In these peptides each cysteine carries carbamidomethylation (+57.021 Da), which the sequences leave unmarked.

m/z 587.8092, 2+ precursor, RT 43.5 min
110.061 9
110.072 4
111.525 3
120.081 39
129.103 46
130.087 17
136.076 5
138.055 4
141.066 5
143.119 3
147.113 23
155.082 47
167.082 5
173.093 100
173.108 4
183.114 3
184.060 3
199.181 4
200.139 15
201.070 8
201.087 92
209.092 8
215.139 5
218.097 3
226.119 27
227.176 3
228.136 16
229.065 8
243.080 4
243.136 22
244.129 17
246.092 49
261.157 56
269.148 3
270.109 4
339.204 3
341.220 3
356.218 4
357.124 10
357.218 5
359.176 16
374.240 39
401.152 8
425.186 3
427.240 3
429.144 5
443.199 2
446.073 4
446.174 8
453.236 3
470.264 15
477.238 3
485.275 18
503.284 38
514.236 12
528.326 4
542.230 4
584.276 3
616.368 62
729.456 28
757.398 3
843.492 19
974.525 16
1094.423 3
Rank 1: AEMNILEINK
How sure: 0.99
PTMs: none
Formula: C50H87N13O17S
Calculated mass: 1173.6064 Da
Precursor error: -2.1 ppm
Bond coverage: 8 of 9
Observed mass: 1173.604 Da
Order not fixed by the main ion series: A1-E2
Identified fragments:
m/z 129.103: y1-H2O
m/z 130.087: y1-NH3
m/z 147.113: y1
m/z 173.093: a2
m/z 199.181: internal IL-CO
m/z 200.139: internal NI-CO
m/z 201.087: b2
m/z 215.139: internal LE-CO
m/z 218.097: internal MN-CO
m/z 227.176: internal IL
m/z 228.136: internal NI
m/z 243.136: internal LE
m/z 244.129: y2-NH3
m/z 246.092: internal MN
m/z 261.157: y2
m/z 341.220: internal NIL
m/z 356.218: internal ILE
m/z 357.218: y3-NH3
m/z 359.176: internal MNI
m/z 374.240: y3
m/z 429.144: b4-NH3
m/z 446.174: b4
m/z 470.264: internal NILE
m/z 485.275: y4-H2O
m/z 503.284: y4
m/z 542.230: b5-NH3
m/z 616.368: y5
m/z 729.456: y6
m/z 843.492: y7

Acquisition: The sample was taken from Homo sapiens. The sample was digested using trypsin. Method used for fragmentation: HCD.